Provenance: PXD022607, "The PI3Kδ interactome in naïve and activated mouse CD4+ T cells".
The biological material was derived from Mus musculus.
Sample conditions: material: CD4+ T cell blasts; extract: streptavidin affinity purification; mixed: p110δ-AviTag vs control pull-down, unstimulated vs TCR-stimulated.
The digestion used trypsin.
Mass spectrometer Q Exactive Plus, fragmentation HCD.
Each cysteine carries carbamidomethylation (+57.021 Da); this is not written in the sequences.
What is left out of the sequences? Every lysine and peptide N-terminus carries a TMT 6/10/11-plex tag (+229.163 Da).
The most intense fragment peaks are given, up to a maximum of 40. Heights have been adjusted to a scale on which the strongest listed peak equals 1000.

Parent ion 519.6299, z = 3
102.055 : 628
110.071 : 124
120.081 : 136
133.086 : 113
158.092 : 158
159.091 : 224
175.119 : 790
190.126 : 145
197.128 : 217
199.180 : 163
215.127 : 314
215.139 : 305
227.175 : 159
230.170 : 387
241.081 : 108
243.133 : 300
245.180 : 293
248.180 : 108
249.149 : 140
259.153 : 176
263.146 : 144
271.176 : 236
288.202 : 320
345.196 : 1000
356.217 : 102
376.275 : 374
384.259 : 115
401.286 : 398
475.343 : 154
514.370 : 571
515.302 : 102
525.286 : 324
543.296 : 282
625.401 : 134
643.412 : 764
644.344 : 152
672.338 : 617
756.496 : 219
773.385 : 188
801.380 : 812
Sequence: DPTEEIEILLR
Estimated confidence: high
Other contenders: none found
Elemental formula: C66[13C]4H118N15[15N]O23
Error: +1.2 ppm
Share of listed intensity explained: 77%
Cleavages seen: 9 of 10
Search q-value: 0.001
From protein: Ribosomal protein S6 kinase alpha-3 (Rps6ka3, P18654)
Position in protein: 459-469
Residues the ladder does not order: P2-T3
Fragment matches:
mz,ion
345.20,b1
801.38,b5
175.12,y1
643.41,y5
102.06,Imm-E
672.34,b4
514.37,y4
401.29,y3
230.17,intact tag
525.29,b3-H2O
288.20,y2
215.14,internal-EI-CO
243.13,internal-EI
543.30,b3
271.18,y2-NH3
756.50,y6
773.39,a5
199.18,internal-IL-CO
227.18,internal-IL
158.09,y1-NH3
644.34,a4
625.40,y5-H2O
384.26,y3-NH3
515.30,a3
356.22,internal-IEI